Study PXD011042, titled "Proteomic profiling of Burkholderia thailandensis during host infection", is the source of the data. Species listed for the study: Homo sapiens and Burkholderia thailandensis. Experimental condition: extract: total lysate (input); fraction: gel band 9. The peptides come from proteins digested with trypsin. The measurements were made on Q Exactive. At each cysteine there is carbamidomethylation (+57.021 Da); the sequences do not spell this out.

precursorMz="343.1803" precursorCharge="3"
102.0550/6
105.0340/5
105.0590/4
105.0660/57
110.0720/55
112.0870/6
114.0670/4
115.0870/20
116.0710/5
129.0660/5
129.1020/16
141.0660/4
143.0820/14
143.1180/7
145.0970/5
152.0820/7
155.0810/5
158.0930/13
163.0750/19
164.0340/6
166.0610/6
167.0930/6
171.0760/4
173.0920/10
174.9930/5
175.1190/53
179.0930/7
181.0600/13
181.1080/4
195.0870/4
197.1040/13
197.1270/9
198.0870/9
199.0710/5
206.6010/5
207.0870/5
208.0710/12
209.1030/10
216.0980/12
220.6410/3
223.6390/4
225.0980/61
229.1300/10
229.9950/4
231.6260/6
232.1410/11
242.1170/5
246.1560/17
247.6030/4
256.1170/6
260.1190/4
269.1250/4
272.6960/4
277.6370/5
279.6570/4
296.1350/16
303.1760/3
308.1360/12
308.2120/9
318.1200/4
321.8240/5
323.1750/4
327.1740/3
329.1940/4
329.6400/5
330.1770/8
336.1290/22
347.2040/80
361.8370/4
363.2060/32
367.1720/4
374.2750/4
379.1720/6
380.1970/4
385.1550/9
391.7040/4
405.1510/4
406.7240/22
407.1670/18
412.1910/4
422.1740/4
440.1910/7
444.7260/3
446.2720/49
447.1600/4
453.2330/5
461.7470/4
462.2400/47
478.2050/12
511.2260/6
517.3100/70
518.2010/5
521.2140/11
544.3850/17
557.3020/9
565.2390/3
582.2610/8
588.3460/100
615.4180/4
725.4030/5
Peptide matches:
1) SQSHAAVTAR - 99%
Precursor mass error: -1.5 ppm | Bond coverage: 8 of 9 | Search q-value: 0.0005 | Neutral mass: 1026.519 Da
Peak labels: Imm-H = 110.0720 | Imm-R-NH3 = 112.0870 | int. AA-CO = 115.0870 | int. AA = 143.0820 | int. TA-CO = 145.0970 | int. TA-H2O = 155.0810 | y(1)-NH3 = 158.0930 | int. TA = 173.0920 | y(1) = 175.1190 | int. HA-CO = 181.1080 | int. SH-CO = 197.1040 | b(2)-H2O = 198.0870 | b(2)-NH3 = 199.0710 | int. SH-H2O = 207.0870 | int. HA = 209.1030 | b(2) = 216.0980 | y(4)^2 = 223.6390 | int. SH = 225.0980 | y(2)-NH3 = 229.1300 | y(2) = 246.1560 | b(5)-NH3^2 = 247.6030 | b(5)^2 = 256.1170 | int. SHA = 296.1350 | y(3)-H2O = 329.1940 | y(3)-NH3 = 330.1770 | y(3) = 347.2040 | y(7)^2 = 363.2060 | int. SHAA = 367.1720 | y(8)^2 = 406.7240 | a(4) = 412.1910 | b(4)-H2O = 422.1740 | b(4) = 440.1910 | y(4) = 446.2720 | y(9)-H2O^2 = 461.7470 | y(9)-NH3^2 = 462.2400 | b(5) = 511.2260 | y(5) = 517.3100 | b(6)-NH3 = 565.2390 | b(6) = 582.2610 | y(6) = 588.3460 | y(7) = 725.4030